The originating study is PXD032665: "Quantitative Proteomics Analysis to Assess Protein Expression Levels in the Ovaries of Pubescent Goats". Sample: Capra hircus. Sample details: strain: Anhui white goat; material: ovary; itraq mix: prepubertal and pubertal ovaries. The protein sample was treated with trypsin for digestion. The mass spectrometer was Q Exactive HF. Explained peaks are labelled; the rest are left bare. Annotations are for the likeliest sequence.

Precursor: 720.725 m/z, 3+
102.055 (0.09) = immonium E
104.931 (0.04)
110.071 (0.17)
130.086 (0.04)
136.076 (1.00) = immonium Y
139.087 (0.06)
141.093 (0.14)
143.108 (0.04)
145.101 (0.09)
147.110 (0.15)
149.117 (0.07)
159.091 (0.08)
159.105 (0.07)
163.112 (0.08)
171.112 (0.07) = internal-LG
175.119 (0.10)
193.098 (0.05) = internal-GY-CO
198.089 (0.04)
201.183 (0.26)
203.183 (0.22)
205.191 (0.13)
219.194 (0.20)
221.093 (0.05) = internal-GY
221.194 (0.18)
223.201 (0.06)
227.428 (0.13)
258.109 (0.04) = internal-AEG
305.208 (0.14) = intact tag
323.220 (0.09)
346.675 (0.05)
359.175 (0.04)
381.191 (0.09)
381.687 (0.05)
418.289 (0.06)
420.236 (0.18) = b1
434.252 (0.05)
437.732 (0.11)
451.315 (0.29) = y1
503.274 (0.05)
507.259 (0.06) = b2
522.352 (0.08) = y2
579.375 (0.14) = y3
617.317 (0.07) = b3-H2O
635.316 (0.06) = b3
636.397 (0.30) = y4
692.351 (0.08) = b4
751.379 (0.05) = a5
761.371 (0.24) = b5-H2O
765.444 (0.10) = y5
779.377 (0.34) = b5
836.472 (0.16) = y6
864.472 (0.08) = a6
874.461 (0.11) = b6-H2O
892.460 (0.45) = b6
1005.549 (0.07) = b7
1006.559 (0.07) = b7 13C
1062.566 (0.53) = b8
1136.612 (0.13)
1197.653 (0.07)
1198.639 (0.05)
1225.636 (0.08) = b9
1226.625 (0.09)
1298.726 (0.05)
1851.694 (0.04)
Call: (itraq8)-DSQGSLLGYVAEGGAK(itraq8) - secure, 99%
Mods: an iTRAQ 8-plex tag on the N-terminus and an iTRAQ 8-plex tag on K16
Calculated mass: 2159.1684 Da
Explained intensity: 60%
Bond coverage: 15 of 15
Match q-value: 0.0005
Observed mass: 2159.153 Da